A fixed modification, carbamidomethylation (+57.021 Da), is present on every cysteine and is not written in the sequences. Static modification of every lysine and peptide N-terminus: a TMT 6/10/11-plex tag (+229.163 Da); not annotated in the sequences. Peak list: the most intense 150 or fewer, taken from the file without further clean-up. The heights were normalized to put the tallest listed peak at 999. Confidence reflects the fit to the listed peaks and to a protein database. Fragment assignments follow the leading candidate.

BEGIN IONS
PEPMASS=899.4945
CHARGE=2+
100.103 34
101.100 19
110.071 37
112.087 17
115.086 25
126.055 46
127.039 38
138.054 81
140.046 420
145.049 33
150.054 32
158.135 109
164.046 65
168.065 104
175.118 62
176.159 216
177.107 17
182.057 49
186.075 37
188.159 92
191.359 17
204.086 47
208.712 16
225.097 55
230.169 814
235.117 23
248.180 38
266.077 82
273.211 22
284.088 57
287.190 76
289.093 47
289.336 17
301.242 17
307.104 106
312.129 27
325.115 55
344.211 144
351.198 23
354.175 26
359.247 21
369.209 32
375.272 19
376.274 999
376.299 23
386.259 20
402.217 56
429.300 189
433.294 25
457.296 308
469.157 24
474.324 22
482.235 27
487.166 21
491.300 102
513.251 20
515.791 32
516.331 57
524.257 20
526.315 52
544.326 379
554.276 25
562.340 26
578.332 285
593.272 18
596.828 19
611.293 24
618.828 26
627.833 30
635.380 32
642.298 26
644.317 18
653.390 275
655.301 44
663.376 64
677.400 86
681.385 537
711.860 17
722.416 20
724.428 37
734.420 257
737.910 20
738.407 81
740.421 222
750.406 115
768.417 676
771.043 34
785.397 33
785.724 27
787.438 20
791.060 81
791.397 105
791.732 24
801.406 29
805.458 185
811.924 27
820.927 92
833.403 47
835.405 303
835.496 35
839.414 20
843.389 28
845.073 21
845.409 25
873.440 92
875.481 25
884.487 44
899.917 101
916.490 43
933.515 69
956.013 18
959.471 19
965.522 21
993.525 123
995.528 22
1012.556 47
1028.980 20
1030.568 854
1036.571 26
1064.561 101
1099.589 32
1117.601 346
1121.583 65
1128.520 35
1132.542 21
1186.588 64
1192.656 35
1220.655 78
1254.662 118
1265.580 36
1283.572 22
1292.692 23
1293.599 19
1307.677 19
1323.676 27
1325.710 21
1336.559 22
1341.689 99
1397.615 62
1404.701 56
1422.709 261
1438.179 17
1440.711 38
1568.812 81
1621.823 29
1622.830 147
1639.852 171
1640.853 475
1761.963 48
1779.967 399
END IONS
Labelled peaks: 110.071 is imm(H) | 225.097 is SH internal | 230.169 is intact tag | 287.190 is b1+ | 312.129 is SHS internal | 344.211 is b2+ | 354.175 is PQAG internal | 359.247 is y1-NH3+ | 376.274 is y1+ | 429.300 is a3+ | 457.296 is b3+ | 491.300 is y2+ | 515.791 is y8++ | 516.331 is a4+ | 526.315 is b4-H2O+ | 544.326 is b4+ | 578.332 is y3+ | 618.828 is y10-H2O++ | 627.833 is y10++ | 653.390 is a5+ | 663.376 is b5-H2O+ | 677.400 is y4+ | 681.385 is b5+ | 711.860 is b13++ | 734.420 is y5+ | 740.421 is a6+ | 750.406 is b6-H2O+ | 768.417 is b6+ | 805.458 is y6+ | 916.490 is y7-NH3+ | 933.515 is y7+ | 993.525 is b8+ | 1012.556 is y8-H2O+ | 1030.568 is y8+ | 1036.571 is a9+ | 1064.561 is b9+ | 1099.589 is y9-H2O+ | 1117.601 is y9+ | 1121.583 is b10+ | 1192.656 is a11+ | 1220.655 is b11+ | 1254.662 is y10+ | 1307.677 is b12+ | 1323.676 is y11-H2O+ | 1341.689 is y11+ | 1404.701 is b13-H2O+ | 1422.709 is b13+
Sequence: GGLSHSPQAGVSDK (0.99)
Mods: only the fixed ones; Molecular formula: C71[13C]8H130N20[15N]2O25; Calculated mass: 1796.9787 Da; Intensity explained: 59%; Bonds covered: 13 of 13; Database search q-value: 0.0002; From protein: SCP domain-containing protein (NEMVEDRAFT_v1g207412, A7S660); Protein positions: 72-85; Neutral mass: 1796.974 Da; Order not fixed by the main ion series: none

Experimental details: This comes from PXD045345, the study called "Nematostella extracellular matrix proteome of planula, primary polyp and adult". Sample from Nematostella vectensis. Experimental condition: material: decellularized mesoglea (extracellular matrix). The protein sample was treated with trypsin for digestion. Run on Q Exactive.